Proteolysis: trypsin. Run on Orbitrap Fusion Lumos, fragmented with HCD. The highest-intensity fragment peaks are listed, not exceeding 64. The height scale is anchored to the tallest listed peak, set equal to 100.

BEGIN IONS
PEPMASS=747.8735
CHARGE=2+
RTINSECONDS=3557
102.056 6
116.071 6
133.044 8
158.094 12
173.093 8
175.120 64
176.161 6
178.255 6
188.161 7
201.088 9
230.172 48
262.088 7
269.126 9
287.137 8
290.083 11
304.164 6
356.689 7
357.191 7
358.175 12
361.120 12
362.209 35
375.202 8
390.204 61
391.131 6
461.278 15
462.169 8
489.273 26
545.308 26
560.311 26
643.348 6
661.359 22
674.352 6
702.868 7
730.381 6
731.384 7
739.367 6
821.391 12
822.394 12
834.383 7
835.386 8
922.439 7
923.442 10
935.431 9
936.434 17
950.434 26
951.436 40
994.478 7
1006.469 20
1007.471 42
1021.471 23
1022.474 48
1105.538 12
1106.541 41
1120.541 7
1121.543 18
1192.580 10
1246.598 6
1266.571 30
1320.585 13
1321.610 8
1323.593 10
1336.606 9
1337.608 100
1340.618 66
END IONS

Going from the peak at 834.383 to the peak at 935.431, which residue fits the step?
The interval measures 101.048 and matches threonine (T), residue mass 101.048.

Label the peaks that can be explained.
y1	175.120
y2	304.164
y3	375.202
y5	545.308
y6	674.352
y7	834.383
y8	935.431
y9	1006.469
y10	1105.538
b1	390.204
b2	489.273
b3	560.311
b4	661.359
b5	821.391
b6	950.434
b7	1021.471
b8	1120.541
y1-NH3	158.094
y2-NH3	287.137
y3-H2O	357.191
y3-NH3	358.175
b4-H2O	643.348
a1	362.209
a2	461.278
a6	922.439
internal-AT	173.093
internal-EA	201.088
internal-TC(cam)	262.088
internal-C(cam)E	290.083
internal-C(cam)EA	361.120
internal-TC(cam)E	391.131
internal-ATC(cam)E	462.169
Imm-E	102.056
Imm-C(cam)	133.044
whole tag	230.172
b5 isotope	822.394
y7 isotope	835.386

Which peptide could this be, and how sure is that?
1. (tmt)-C(cam)VATC(cam)EAVAER	99%

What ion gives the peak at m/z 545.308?
What appears at m/z 545.308 is y5, namely the last 5 residues (AVAER), charge 1+.

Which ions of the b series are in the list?
b1, b2, b3, b4, b5, b6, b7 and b8.

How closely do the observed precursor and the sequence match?
Calculated m/z: 747.8657; error: +10.4 ppm.

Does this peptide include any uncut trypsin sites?
None present.